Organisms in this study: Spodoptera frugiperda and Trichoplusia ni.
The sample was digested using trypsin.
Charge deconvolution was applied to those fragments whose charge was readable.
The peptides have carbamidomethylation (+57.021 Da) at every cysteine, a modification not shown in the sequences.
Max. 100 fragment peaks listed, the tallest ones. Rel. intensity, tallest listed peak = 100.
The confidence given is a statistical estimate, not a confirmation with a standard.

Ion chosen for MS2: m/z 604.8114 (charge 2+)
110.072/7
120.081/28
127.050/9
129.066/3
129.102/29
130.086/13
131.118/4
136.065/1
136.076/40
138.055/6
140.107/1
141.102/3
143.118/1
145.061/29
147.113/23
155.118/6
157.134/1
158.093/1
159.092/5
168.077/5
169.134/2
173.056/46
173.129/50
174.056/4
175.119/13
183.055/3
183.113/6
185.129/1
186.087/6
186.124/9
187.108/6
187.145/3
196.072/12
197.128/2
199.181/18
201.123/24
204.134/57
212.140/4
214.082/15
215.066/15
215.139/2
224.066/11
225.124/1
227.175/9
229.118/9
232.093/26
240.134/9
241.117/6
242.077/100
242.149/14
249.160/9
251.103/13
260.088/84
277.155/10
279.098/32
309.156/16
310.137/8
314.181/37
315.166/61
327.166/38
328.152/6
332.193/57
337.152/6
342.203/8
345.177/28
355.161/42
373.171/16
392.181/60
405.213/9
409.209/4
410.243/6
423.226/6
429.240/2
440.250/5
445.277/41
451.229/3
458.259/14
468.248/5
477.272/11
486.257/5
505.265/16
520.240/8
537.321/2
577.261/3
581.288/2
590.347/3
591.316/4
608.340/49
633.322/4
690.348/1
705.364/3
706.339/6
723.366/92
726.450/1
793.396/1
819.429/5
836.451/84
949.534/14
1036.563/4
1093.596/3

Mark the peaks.
y1 at 147.113, y2 at 204.134, y3 at 332.193, y4 at 445.277, y5 at 608.340, y6 at 723.366, y7 at 836.451, y8 at 949.534, y9 at 1036.563, y10 at 1093.596, b2 at 173.056, b3 at 260.088, b4 at 373.171, b5 at 486.257, y1-H2O at 129.102, y1-NH3 at 130.086, y2-H2O at 186.124, y2-NH3 at 187.108, y3-H2O at 314.181, y3-NH3 at 315.166, y5-NH3 at 591.316, y6-NH3 at 706.339, y7-NH3 at 819.429, b3-H2O at 242.077, b4-H2O at 355.161, b5-H2O at 468.248, a2 at 145.061, a3 at 232.093, a4 at 345.177, a5 at 458.259, internal-QG-CO at 158.093, internal-SL-CO at 173.129, internal-SL-H2O at 183.113, internal-QG at 186.087, internal-LL-CO at 199.181, internal-SL at 201.123, internal-LL at 227.175, internal-LD at 229.118, internal-LQ at 242.149, internal-YL-CO at 249.160, internal-DY-CO at 251.103, internal-YL at 277.155, internal-DY at 279.098, internal-LLD at 342.203, internal-LDY at 392.181, internal-YLQ at 405.213, internal-LLDY at 505.265, internal-DYLQ at 520.240, Y immonium at 136.076

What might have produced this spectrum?
N[+0.9840]GSLLDYLQGK
Estimated confidence: 0.99
Next best: none

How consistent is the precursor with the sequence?
Error -0.2 ppm vs. calculated m/z 604.8115.